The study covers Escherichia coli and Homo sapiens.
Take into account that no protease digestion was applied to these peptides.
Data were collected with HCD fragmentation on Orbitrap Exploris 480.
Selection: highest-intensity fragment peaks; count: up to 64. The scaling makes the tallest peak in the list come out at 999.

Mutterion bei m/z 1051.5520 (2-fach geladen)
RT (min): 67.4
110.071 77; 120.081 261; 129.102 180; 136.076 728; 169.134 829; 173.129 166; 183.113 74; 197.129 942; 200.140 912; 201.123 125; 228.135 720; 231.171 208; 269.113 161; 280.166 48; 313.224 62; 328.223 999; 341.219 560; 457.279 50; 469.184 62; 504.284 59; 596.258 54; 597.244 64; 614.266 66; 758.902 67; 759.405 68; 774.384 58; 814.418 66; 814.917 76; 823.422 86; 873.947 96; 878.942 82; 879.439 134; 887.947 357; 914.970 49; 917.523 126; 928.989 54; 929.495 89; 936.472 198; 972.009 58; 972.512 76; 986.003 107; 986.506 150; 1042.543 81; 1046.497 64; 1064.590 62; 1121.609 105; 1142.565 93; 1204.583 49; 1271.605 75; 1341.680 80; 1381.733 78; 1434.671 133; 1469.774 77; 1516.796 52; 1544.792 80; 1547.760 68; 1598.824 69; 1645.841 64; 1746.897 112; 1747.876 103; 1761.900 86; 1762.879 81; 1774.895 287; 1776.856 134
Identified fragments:
m/z 328.223: y3
m/z 197.129: int(PV)
m/z 200.140: a2
m/z 169.134: int(PV-CO)
m/z 136.076: immonium Y
m/z 228.135: b2
m/z 341.219: b3
m/z 887.947: b14 2+
m/z 1774.895: b14
m/z 120.081: immonium F
m/z 231.171: y2
m/z 936.472: b15 2+
m/z 986.506: b16 2+ iso1
m/z 879.439: b14-NH3 2+
m/z 917.523: b7
m/z 1746.897: a14
m/z 986.003: b16 2+
m/z 1121.609: b9
m/z 929.495: y15-H2O 2+ iso1
m/z 823.422: b13 2+
m/z 1761.900: y14
m/z 878.942: b14-H2O 2+
m/z 1042.543: precursor-H2O 2+
m/z 1341.680: y11
m/z 1544.792: b12
m/z 1381.733: b11
m/z 1469.774: y12
m/z 814.917: b13-NH3 2+
m/z 1598.824: y13
m/z 814.418: b13-H2O 2+
m/z 1645.841: b13
m/z 313.224: a3
m/z 1064.590: b8
m/z 504.284: b4
m/z 928.989: y15-H2O 2+
m/z 1516.796: a12
Interpretation: NLLYEKRFGPYYTEPVI
Chance of being right: 99%
PTMs: none | Monoisotopic mass: 2101.0884 Da | Precursor error: +0.5 ppm | Share of listed intensity explained: 79% | Bonds covered: 14 of 16 | Species: Homo sapiens | Residues the ladder does not order: N1-L2, P10-Y11